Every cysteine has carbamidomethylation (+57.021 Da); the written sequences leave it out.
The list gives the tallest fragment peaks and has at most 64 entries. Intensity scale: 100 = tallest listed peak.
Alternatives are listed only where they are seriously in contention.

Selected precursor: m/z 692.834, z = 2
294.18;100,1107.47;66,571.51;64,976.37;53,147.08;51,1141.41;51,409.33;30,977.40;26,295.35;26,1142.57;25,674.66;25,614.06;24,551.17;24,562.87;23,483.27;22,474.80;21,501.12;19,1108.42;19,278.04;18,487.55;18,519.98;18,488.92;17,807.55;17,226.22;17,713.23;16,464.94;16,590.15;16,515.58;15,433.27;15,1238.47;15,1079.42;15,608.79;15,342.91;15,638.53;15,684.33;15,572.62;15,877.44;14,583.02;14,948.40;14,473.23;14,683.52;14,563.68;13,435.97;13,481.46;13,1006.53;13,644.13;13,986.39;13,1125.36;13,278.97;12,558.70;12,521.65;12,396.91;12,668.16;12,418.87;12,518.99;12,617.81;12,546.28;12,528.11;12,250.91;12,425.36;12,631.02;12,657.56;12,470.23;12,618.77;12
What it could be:
  LEREEGYVMMK, firm
Modifications: none | Calculated monoisotopic mass: 1383.6527 Da | Bond coverage: 7 of 10 | From protein: Cysteine synthase (cysK, D6GPW2) | Order not fixed by the main ion series: L1-E2, E5-Y7
Fragment matches: 147.08 is y1+, 278.04 is y2+, 409.33 is y3+, 528.11 is b4+, 571.51 is y9++, 877.44 is b7+, 976.37 is b8+, 977.40 is b8+ 13C, 986.39 is y8+, 1107.47 is b9+, 1108.42 is b9+ 13C, 1238.47 is b10+

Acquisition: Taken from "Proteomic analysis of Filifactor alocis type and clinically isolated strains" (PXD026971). Species of origin: Filifactor alocis. Cleaved with trypsin. These are HCD spectra acquired on Orbitrap Fusion. Expect fragment mass errors of up to 0.5 m/z.